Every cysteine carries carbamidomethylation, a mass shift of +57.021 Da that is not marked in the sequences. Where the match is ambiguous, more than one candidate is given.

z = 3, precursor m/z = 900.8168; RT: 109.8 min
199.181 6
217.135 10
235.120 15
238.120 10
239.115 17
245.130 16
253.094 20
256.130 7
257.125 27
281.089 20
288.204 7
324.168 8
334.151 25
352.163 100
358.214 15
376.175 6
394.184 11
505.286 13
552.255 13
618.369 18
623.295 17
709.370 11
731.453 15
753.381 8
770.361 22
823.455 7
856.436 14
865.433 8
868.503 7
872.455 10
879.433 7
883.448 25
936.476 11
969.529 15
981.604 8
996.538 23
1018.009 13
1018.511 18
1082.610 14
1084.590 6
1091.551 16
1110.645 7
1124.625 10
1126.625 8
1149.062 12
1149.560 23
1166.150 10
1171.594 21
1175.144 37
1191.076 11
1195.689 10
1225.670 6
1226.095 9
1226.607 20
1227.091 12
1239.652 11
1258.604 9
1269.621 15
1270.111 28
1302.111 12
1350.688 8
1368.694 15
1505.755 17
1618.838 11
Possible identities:
#1 VDHPFLFLILHEDKILFAGTHTH, probability 0.99
PTMs: none; Elemental formula: C129H190N32O32; Explained intensity: 65%; Bond coverage: 17 of 22; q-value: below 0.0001; Species: Bombyx mori
Peak assignments:
199.181 6 unassigned
217.135 10 internal PF-CO
235.120 15 internal HP
238.120 10 unassigned
239.115 17 y2-H2O
245.130 16 internal PF
253.094 20 internal DH
256.130 7 unassigned
257.125 27 y2
281.089 20 unassigned
288.204 7 unassigned
324.168 8 a3
334.151 25 b3-H2O
352.163 100 b3
358.214 15 internal PFL
376.175 6 y3-H2O
394.184 11 y3
505.286 13 internal PFLF
552.255 13 y5
618.369 18 internal PFLFL
623.295 17 y6
709.370 11 b6
731.453 15 internal PFLFLI
753.381 8 y13++
770.361 22 y7
823.455 7 unassigned
856.436 14 b7
865.433 8 y8-H2O
868.503 7 unassigned
872.455 10 unassigned
879.433 7 unassigned
883.448 25 y8
936.476 11 unassigned
969.529 15 b8
981.604 8 unassigned
996.538 23 y9
1018.009 13 unassigned
1018.511 18 unassigned
1082.610 14 b9
1084.590 6 unassigned
1091.551 16 unassigned
1110.645 7 unassigned
1124.625 10 y10
1126.625 8 y19++
1149.062 12 unassigned
1149.560 23 unassigned
1166.150 10 y20-H2O++
1171.594 21 unassigned
1175.144 37 y20++
1191.076 11 unassigned
1195.689 10 b10
1225.670 6 unassigned
1226.095 9 unassigned
1226.607 20 unassigned
1227.091 12 unassigned
1239.652 11 y11
1258.604 9 unassigned
1269.621 15 unassigned
1270.111 28 unassigned
1302.111 12 unassigned
1350.688 8 y12-H2O
1368.694 15 y12
1505.755 17 y13
1618.838 11 y14

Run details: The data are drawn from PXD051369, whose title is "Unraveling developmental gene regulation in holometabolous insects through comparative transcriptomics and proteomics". The sample derives from Bombyx mori. The sample: material: whole animal; time: pupa, day 3 post-pupation; stage: pupa. Digestion of the proteins employed trypsin. Fragmentation was carried out by HCD, with Orbitrap Exploris 480 as the instrument.